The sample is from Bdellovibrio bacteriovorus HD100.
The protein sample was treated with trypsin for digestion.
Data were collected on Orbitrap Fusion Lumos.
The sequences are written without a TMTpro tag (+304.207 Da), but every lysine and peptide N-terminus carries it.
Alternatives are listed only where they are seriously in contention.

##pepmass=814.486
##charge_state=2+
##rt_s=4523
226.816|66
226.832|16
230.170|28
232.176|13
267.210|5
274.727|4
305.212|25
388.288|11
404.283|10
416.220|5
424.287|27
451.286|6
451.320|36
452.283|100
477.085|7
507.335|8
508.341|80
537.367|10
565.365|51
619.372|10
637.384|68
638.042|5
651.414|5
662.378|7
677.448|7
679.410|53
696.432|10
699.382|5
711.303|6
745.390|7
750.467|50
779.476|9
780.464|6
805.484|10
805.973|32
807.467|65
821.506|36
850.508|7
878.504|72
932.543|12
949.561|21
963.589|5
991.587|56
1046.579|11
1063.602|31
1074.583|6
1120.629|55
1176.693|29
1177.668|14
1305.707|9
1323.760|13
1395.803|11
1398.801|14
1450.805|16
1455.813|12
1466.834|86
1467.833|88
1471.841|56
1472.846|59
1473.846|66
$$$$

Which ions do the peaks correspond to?
y_1 +K (451.320) | y_2 +G (508.341) | y_3 +E (637.384) | y_4 +L (750.467) | y_5 +A (821.506) | y_6 +Q (949.561) | y_7 +N (1063.602) | y_8 +L (1176.693) | b_1 +F (452.283) | b_2 +L (565.365) | b_3 +N (679.410) | b_4 +Q (807.467) | b_5 +A (878.504) | b_6 +L (991.587) | b_7 +E (1120.629) | y_3-H2O (619.372) | y_6-NH3 (932.543) | y_7-NH3 (1046.579) | b_3-NH3 (662.378) | a_1 (424.287) | a_2 (537.367) | a_3 (651.414) | a_4 (779.476) | a_5 (850.508) | a_6 (963.589) | prec-H2O++ (805.484) | prec-NH3++ (805.973) | cleaved tag (305.212)

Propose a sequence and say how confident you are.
{"FLNQALEGK": 0.99}

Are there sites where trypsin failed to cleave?
It has none.

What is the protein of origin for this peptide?
Lipoprotein signal peptidase (lspA, Q6MIB9), residues 257 to 265.

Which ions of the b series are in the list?
b1, b2, b3, b4, b5, b6 and b7.

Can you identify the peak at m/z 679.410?
The ion b_3 accounts for m/z 679.410: the first 3 residues (FLN), charge 1+.